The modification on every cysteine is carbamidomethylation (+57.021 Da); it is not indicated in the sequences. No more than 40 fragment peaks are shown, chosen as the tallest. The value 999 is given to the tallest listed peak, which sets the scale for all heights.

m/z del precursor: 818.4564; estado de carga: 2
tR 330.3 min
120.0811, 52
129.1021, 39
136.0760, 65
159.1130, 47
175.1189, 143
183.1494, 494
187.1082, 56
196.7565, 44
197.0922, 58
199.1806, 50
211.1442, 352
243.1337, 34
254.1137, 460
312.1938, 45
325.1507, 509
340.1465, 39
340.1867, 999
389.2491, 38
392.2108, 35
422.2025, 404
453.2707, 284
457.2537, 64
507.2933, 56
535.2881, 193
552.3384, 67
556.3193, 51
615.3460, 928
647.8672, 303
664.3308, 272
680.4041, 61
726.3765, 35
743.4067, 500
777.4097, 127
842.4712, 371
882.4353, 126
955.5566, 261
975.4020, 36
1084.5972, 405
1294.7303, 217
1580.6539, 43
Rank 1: VNGAPLELVQPETLR - almost certain
Mods: none
Formula: C72H122N20O23
Mass error: -0.6 ppm
Bonds covered: 8 of 14
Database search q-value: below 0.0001
Protein: Small ribosomal subunit protein uS9 (TRIADDRAFT_35244, B3RL04)
Location: 29-43
Residues the ladder does not order: V1-A4, P5-L6, P11-E12, T13-L14
Peak annotations: 340.19 is internal PLE, 615.35 is y5, 325.15 is b4-NH3, 743.41 is y6, 183.15 is internal PL-CO, 254.11 is b3-NH3, 1084.60 is y9, 422.20 is b5-NH3, 842.47 is y7, 211.14 is internal PL, 647.87 is y11^2, 453.27 is internal PLEL, 664.33 is b7-NH3, 955.56 is y8, 1294.73 is y11, 535.29 is b6-NH3, 175.12 is y1, 777.41 is b8-NH3, 552.34 is internal PLELV, 197.09 is b2-NH3, 389.25 is y3, 726.38 is y6-NH3, 243.13 is internal LE

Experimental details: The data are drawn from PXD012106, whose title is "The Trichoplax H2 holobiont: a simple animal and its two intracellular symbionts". Organism(s): Trichoplax sp. H2. Sample conditions: material: whole animals. Digest: trypsin. These are HCD spectra acquired on Q Exactive.